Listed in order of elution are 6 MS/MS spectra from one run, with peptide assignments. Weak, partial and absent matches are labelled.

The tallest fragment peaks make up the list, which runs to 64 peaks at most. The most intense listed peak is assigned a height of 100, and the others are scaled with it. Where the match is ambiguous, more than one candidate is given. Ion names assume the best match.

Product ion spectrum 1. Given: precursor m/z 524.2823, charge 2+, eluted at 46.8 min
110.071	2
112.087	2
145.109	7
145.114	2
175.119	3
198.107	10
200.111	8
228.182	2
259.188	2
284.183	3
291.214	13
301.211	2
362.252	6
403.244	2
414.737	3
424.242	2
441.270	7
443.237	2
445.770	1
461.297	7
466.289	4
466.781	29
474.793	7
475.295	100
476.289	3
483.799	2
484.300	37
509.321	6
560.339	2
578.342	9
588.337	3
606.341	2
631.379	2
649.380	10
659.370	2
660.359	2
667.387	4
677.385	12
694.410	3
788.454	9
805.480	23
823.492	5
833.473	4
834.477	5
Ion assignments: no ion series assigned
Proposed sequence: unidentified

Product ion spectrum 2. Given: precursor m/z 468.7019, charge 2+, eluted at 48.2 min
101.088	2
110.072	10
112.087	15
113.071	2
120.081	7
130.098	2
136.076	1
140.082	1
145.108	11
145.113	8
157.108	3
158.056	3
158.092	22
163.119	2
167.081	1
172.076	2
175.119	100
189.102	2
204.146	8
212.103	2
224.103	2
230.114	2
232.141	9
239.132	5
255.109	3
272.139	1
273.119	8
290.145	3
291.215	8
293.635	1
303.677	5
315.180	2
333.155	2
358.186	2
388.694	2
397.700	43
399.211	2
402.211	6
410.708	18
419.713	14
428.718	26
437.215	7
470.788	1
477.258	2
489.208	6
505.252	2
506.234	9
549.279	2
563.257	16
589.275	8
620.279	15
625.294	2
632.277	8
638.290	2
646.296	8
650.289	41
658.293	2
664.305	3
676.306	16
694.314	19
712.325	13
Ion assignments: no ion series assigned
Proposed sequence: none found

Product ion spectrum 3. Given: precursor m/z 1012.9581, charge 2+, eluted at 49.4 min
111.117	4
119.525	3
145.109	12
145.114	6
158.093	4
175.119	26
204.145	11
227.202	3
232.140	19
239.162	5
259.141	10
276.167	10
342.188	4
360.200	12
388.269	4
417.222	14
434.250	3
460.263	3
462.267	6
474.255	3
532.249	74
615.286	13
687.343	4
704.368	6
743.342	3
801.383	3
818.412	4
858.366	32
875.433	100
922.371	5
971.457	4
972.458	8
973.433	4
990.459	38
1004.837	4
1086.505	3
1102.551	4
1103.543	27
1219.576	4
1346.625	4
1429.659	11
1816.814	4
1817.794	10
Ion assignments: [(175.119, "y1"), (276.167, "y2"), (462.267, "y4"), (704.368, "y6"), (818.412, "y7"), (875.433, "y8"), (1102.551, "y10"), (232.140, "b1"), (360.200, "b2"), (417.222, "b3"), (532.249, "b4"), (922.371, "b7"), (158.093, "y1-NH3"), (259.141, "y2-NH3"), (687.343, "y6-NH3"), (801.383, "y7-NH3"), (971.457, "y9-H2O"), (972.458, "y9-NH3"), (342.188, "b2-H2O"), (615.286, "b5-CH4SO"), (743.342, "b6-CH4SO"), (858.366, "b7-CH4SO"), (204.145, "a1"), (145.109, "cleaved tag")]
Proposed sequence: [iTRAQ4plex]-SQGDM[Oxidation]QDLNGNNQSVTR with an M+1 precursor
Confidence: strong
PTMs: an iTRAQ 4-plex tag on the N-terminus and oxidation on M5 | Theoretical neutral mass: 2022.9147 Da

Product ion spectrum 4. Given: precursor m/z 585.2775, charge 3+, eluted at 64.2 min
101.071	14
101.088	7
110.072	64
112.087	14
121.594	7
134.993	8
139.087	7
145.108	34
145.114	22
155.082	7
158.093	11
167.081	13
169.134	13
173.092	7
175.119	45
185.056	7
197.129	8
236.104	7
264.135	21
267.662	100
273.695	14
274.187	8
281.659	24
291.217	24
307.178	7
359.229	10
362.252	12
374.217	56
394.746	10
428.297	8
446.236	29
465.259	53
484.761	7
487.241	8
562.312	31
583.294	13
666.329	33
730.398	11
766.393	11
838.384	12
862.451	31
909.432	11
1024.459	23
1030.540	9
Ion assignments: no ion series assigned
Proposed sequence: no confident match

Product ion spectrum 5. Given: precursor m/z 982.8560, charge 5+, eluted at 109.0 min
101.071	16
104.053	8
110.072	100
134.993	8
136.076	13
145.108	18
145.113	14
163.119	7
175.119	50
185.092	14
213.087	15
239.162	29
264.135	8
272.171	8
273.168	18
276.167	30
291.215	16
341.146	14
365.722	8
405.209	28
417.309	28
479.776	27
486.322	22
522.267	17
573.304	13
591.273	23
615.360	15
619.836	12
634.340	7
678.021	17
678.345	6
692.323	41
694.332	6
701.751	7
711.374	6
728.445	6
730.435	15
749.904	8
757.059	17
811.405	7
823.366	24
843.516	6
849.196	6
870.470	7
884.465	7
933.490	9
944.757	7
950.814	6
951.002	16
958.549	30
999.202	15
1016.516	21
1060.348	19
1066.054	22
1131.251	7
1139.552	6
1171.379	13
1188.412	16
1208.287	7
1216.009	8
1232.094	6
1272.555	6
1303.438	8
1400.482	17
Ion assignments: no ion series assigned
Proposed sequence: none found

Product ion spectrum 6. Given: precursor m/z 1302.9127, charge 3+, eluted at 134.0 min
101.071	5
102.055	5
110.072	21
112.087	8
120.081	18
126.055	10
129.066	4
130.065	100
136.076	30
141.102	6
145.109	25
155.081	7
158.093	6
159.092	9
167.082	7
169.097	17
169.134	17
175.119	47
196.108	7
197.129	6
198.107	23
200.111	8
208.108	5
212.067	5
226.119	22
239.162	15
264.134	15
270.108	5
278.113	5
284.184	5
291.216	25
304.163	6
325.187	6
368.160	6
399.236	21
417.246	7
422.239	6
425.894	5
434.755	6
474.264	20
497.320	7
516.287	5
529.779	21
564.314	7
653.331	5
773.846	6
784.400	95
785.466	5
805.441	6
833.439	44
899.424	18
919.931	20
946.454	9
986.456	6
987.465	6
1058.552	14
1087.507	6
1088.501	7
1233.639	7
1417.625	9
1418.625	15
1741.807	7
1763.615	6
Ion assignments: no ion series assigned
Proposed sequence: unknown

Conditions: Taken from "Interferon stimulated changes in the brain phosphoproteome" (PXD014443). Organism: Mus musculus. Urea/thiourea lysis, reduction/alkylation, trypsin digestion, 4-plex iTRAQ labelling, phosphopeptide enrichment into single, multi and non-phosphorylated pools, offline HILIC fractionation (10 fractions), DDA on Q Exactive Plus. Sample conditions: material: primary astrocytes; extract: singly phosphorylated peptides; fraction: 2. The protease used was trypsin.